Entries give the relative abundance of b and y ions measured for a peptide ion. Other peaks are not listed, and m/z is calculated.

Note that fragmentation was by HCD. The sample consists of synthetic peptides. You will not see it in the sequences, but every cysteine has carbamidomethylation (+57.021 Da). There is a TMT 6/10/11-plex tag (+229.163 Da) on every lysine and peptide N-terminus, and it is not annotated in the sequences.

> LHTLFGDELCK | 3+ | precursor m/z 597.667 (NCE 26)
268.657, int 11 = y2²⁺
291.184, int 10 = b3²⁺
325.199, int 9 = y3²⁺
347.726, int 18 = b4²⁺
376.276, int 26 = y1
389.720, int 1 = y4²⁺
421.260, int 14 = b5²⁺
449.771, int 8 = b6²⁺
475.744, int 1 = y6²⁺
480.313, int 6 = b2
507.285, int 40 = b7²⁺
536.306, int 81 = y2
549.279, int 10 = y7²⁺
571.806, int 100 = b8²⁺
581.361, int 8 = b3
628.348, int 30 = b9²⁺
649.390, int 25 = y3
694.445, int 12 = b4
708.363, int 4 = b10²⁺
778.433, int 7 = y4
841.513, int 4 = b5
893.460, int 4 = y5
898.535, int 2 = b6
950.481, int 9 = y6
1013.562, int 3 = b7
1097.550, int 5 = y7
1142.604, int 3 = b8
1255.688, int 2 = b9

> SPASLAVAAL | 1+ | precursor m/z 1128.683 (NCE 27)
317.202, int 17 = b1
485.292, int 10 = b3
572.324, int 14 = b4
685.408, int 36 = b5
756.445, int 63 = b6
812.488, int 15 = y9
855.514, int 100 = b7
926.551, int 82 = b8
997.588, int 68 = b9

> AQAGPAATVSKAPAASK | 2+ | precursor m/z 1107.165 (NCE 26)
301.207, int 24 = b1
376.276, int 22 = y1
429.266, int 42 = b2
463.308, int 24 = y2
500.303, int 44 = b3
534.345, int 17 = y3
557.324, int 37 = b4
609.385, int 7 = y8²⁺
654.377, int 4 = b5
658.919, int 4 = y9²⁺
702.435, int 100 = y5
709.443, int 7 = y10²⁺
720.932, int 14 = b11²⁺
725.414, int 21 = b6
744.961, int 8 = y11²⁺
756.451, int 32 = b12²⁺
773.472, int 42 = y6
796.451, int 35 = b7
829.006, int 28 = y13²⁺
840.496, int 19 = b14²⁺
857.517, int 30 = y14²⁺
876.014, int 25 = b15²⁺
893.035, int 25 = y15²⁺
897.499, int 21 = b8
919.530, int 18 = b16²⁺
957.065, int 39 = y16²⁺
996.568, int 28 = b9
1083.600, int 16 = b10
1130.730, int 15 = y7
1217.762, int 49 = y8
1316.830, int 19 = y9
1417.878, int 32 = y10
1440.858, int 29 = b11
1488.915, int 17 = y11
1511.895, int 53 = b12
1559.952, int 4 = y12
1657.005, int 19 = y13
1679.984, int 7 = b14
1714.026, int 26 = y14
1751.022, int 8 = b15
1785.063, int 14 = y15
1838.054, int 6 = b16
1913.122, int 4 = y16

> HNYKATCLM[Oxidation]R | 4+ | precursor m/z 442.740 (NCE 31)
175.119, int 11 = y1
184.118, int 11 = b1²⁺
241.140, int 48 = b2²⁺
298.138, int 3 = y4²⁺
322.154, int 7 = y2
322.671, int 29 = b3²⁺
334.536, int 100 = b4³⁺
348.662, int 4 = y5²⁺
358.215, int 27 = b5³⁺
367.229, int 41 = b1
391.898, int 4 = b6³⁺
435.238, int 16 = y3
445.241, int 2 = b7³⁺
481.272, int 47 = b2
501.300, int 28 = b4²⁺
536.819, int 17 = b5²⁺
562.810, int 25 = y7²⁺
587.343, int 7 = b6²⁺
595.269, int 25 = y4
644.335, int 7 = b3
667.358, int 4 = b7²⁺
696.317, int 18 = y5
701.363, int 1 = y9²⁺
767.354, int 18 = y6

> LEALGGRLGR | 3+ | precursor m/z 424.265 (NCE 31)
175.119, int 13 = y1
232.140, int 9 = y2
279.677, int 3 = y5²⁺
308.188, int 6 = y6²⁺
343.254, int 9 = b1
345.224, int 18 = y3
364.730, int 4 = y7²⁺
400.248, int 44 = y8²⁺
463.785, int 12 = b7²⁺
464.770, int 25 = y9²⁺
472.297, int 48 = b2
520.327, int 1 = b8²⁺
543.334, int 100 = b3
548.837, int 16 = b9²⁺
558.347, int 73 = y5
615.369, int 9 = y6
656.418, int 11 = b4
713.440, int 5 = b5
728.453, int 3 = y7
770.461, int 3 = b6
799.490, int 2 = y8
928.532, int 3 = y9

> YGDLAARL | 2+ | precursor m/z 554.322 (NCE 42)
132.102, int 3 = y1
272.184, int 2 = y5²⁺
288.203, int 5 = y2
359.240, int 3 = y3
393.234, int 11 = b1
430.277, int 48 = y4
450.255, int 6 = b2
488.774, int 7 = b7²⁺
543.361, int 49 = y5
565.282, int 100 = b3
658.388, int 2 = y6
678.366, int 40 = b4
715.410, int 10 = y7
749.403, int 36 = b5
820.440, int 12 = b6

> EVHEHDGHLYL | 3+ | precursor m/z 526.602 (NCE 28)
132.102, int 2 = y1
295.165, int 25 = y2
298.174, int 4 = b3²⁺
359.213, int 2 = b1
362.695, int 4 = b4²⁺
408.249, int 1 = y3
427.711, int 2 = y7²⁺
431.224, int 3 = b5²⁺
458.281, int 2 = b2
488.738, int 5 = b6²⁺
492.233, int 1 = y8²⁺
517.249, int 4 = b7²⁺
585.778, int 100 = b8²⁺
595.340, int 4 = b3
642.320, int 45 = b9²⁺
723.852, int 4 = b10²⁺
724.383, int 4 = b4
854.416, int 1 = y7

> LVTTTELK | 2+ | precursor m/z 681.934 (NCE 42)
343.254, int 100 = b1
376.276, int 48 = y1
442.323, int 44 = b2
489.360, int 29 = y2
543.370, int 21 = b3
618.402, int 13 = y3
644.418, int 11 = b4
719.450, int 14 = y4
745.466, int 8 = b5
820.498, int 10 = y5
874.508, int 15 = b6
921.545, int 15 = y6
987.592, int 3 = b7
1020.614, int 9 = y7

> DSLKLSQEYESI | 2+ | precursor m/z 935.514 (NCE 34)
132.102, int 3 = y1
219.134, int 7 = y2
345.197, int 30 = b1
432.229, int 8 = b2
545.313, int 6 = b3
551.847, int 17 = b6²⁺
615.877, int 29 = b7²⁺
680.398, int 100 = b8²⁺
761.930, int 54 = b9²⁺
826.451, int 83 = b10²⁺
869.967, int 24 = b11²⁺
902.571, int 9 = b4
1015.655, int 6 = b5
1102.687, int 4 = b6
1230.746, int 2 = b7
1325.715, int 2 = y9
1359.788, int 2 = b8
1525.831, int 4 = y11

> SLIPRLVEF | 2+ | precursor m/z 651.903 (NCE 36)
166.086, int 9 = y1
295.129, int 4 = y2
317.202, int 18 = b1
398.766, int 30 = b5²⁺
430.286, int 33 = b2
455.308, int 7 = b6²⁺
504.842, int 13 = b7²⁺
543.370, int 100 = b3
569.363, int 45 = b8²⁺
663.382, int 2 = y5
760.435, int 37 = y6
873.519, int 16 = y7
986.603, int 21 = y8
1137.719, int 2 = b8

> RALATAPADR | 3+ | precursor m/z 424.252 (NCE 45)
175.119, int 100 = y1
193.639, int 26 = b1²⁺
229.158, int 8 = b2²⁺
229.622, int 10 = y4²⁺
285.700, int 7 = b3²⁺
290.146, int 6 = y2
361.183, int 17 = y3
371.742, int 13 = b5²⁺
386.271, int 4 = b1
407.261, int 11 = b6²⁺
458.236, int 35 = y4
529.273, int 15 = y5
570.393, int 7 = b3
630.321, int 6 = y6
641.430, int 4 = b4
742.477, int 6 = b5
813.514, int 6 = b6

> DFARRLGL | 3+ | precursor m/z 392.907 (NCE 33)
132.102, int 17 = y1
189.123, int 14 = y2
302.207, int 1 = y3
307.708, int 1 = y5²⁺
343.227, int 2 = y6²⁺
345.197, int 100 = b1
416.761, int 91 = y7²⁺
438.256, int 4 = b5²⁺
458.309, int 8 = y4
492.266, int 32 = b2
523.309, int 4 = b7²⁺
563.303, int 6 = b3
719.404, int 2 = b4

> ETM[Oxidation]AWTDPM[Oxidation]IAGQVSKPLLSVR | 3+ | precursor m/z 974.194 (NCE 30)
175.119, int 10 = y1
274.187, int 2 = y2
359.213, int 9 = b1
361.219, int 6 = y3
460.260, int 4 = b2
474.303, int 2 = y4
521.353, int 2 = y7²⁺
564.869, int 4 = y8²⁺
607.296, int 4 = b3
614.403, int 2 = y9²⁺
678.333, int 6 = b4
684.440, int 18 = y6
706.943, int 8 = y11²⁺
742.462, int 9 = y12²⁺
799.004, int 4 = y13²⁺
864.412, int 8 = b5
872.521, int 3 = y14²⁺
921.048, int 100 = y15²⁺
965.460, int 7 = b6
978.561, int 4 = y16²⁺
1029.085, int 15 = y17²⁺
1041.698, int 2 = y7
1080.487, int 65 = b7
1119.071, int 6 = b16²⁺
1122.125, int 3 = y18²⁺
1128.730, int 14 = y8
1157.643, int 4 = y19²⁺
1224.139, int 3 = b18²⁺
1227.799, int 8 = y9
1280.681, int 2 = b19²⁺
1281.685, int 3 = y21²⁺
1324.575, int 2 = b9
1355.857, int 3 = y10
1373.732, int 6 = b21²⁺
1412.879, int 13 = y11
1483.916, int 9 = y12

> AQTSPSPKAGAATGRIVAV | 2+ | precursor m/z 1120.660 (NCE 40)
301.207, int 100 = b1
401.276, int 26 = y4
429.266, int 78 = b2
530.314, int 47 = b3
614.398, int 10 = y6
617.346, int 39 = b4
692.403, int 9 = b10²⁺
720.448, int 27 = y13²⁺
727.922, int 14 = b11²⁺
763.441, int 10 = b12²⁺
786.483, int 9 = y8
801.430, int 11 = b6
812.491, int 23 = y15²⁺
857.520, int 10 = y9
914.542, int 17 = y10
920.526, int 13 = b15²⁺
985.579, int 15 = y11
1439.890, int 19 = y13
1623.974, int 21 = y15